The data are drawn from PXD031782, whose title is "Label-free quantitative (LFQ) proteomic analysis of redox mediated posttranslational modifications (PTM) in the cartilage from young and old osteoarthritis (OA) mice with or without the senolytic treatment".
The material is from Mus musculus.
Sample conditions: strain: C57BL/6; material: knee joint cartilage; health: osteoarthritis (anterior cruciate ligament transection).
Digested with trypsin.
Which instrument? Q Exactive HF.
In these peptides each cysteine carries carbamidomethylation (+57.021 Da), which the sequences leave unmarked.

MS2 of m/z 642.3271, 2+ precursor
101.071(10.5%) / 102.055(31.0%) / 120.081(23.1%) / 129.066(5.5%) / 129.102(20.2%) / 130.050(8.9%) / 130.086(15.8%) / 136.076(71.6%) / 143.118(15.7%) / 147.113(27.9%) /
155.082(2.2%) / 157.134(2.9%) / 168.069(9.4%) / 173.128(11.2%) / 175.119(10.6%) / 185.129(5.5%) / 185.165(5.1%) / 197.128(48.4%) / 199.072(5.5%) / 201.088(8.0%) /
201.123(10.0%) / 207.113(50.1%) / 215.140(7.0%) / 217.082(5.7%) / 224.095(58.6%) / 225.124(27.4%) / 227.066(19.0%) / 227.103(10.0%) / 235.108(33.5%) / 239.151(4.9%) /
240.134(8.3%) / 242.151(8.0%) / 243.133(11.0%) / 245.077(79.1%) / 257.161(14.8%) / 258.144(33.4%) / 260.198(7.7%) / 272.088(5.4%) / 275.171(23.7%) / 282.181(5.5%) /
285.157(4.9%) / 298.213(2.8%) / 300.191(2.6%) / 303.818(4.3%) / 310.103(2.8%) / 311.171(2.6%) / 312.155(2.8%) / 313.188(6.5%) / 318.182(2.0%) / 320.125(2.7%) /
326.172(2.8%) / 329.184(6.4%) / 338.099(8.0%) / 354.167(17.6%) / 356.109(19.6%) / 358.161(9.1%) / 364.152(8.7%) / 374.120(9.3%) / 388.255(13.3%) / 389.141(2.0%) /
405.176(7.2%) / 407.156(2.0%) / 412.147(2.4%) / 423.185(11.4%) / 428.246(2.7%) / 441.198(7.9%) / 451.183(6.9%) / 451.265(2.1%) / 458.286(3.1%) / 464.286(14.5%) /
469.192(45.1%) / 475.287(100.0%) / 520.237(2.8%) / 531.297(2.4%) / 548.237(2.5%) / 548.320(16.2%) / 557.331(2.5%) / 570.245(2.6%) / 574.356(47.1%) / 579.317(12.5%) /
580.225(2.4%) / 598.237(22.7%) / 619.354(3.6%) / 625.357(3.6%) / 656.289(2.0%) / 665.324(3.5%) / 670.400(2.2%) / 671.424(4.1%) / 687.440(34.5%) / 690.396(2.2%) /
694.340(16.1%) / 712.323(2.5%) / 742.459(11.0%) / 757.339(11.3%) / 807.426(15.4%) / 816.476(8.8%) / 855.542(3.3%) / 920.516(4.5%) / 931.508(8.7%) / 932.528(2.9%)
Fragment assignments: y1+ +K 147.113, y2+ +L 260.198, y4+ +GF 464.286, y5+ +D 579.317, y6+ +D 694.340, y7+ +L 807.426, y8+ +L 920.516, b2+ +YA 235.108, b3+ +E 364.152, y1-H2O+ 129.102, y1-NH3+ 130.086, a2+ 207.113, internal GFL 318.182, internal DGF 320.125, imm. E 102.055, imm. F 120.081, imm. Y 136.076
What it could be:
1) YAELLDDGFLK, probability 0.90
Elemental formula: C60H90N12O19; Mass error: -3.8 ppm; Share of listed intensity explained: 26%; Observed mass: 1282.640 Da